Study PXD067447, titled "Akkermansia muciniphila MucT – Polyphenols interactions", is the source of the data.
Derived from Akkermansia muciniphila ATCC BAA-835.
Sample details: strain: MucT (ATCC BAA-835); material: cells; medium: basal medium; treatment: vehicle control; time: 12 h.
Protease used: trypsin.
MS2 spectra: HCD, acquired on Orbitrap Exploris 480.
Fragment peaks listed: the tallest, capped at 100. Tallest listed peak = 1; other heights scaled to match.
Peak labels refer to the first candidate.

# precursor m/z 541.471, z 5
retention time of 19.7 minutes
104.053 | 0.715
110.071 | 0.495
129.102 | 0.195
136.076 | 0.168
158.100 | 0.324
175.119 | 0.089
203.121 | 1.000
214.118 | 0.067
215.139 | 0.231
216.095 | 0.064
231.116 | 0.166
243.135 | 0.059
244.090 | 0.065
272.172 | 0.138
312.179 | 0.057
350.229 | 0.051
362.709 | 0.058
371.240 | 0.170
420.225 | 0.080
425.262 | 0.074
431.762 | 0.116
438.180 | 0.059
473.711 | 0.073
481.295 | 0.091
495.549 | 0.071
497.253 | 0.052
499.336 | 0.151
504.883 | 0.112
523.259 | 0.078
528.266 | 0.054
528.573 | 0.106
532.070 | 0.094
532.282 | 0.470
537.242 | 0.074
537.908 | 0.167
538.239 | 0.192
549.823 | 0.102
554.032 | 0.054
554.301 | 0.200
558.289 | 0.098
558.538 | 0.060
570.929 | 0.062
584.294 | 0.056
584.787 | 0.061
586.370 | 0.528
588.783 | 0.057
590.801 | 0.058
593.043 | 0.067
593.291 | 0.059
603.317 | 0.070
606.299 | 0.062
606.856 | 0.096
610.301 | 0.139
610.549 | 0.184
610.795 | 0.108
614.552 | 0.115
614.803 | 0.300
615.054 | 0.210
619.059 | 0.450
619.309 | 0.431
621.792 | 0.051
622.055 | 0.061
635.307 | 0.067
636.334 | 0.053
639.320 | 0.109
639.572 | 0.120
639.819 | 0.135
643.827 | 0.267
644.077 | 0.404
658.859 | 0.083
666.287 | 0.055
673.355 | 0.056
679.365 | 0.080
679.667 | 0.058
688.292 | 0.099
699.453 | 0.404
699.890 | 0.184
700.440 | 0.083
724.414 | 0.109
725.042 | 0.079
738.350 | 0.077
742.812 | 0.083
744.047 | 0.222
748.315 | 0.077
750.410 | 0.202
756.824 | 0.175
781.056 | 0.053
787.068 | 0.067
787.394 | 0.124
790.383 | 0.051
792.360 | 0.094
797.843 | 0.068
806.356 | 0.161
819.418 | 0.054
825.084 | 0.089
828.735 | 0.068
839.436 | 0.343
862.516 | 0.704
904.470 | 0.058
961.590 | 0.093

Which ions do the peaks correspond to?
175.119 y1 +R | 272.172 y2 +P | 371.240 y3 +V | 499.336 y4 +K | 586.370 y5 +S | 699.453 y6 +L | 350.229 y6++ | 862.516 y7 +Y | 431.762 y7++ | 961.590 y8 +V | 481.295 y8++ | 549.823 y9++ +H | 606.856 y10++ +N | 699.890 y11++ +W | 750.410 y12++ +T | 904.470 y15++ +GNH | 603.317 y15+++ | 636.334 y16+++ +V | 679.365 y17+++ +E | 725.042 y18+++ +H | 744.047 y19+++ +G | 787.068 y20+++ +E | 825.084 y21+++ +N | 231.116 b2 +MV | 203.121 a2 | 214.118 internal VN | 104.053 imm(M) | 110.071 imm(H) | 136.076 imm(Y)

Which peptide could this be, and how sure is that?
MVNEGHEVGNHTWNHVYLSKVPR (confidence 0.99)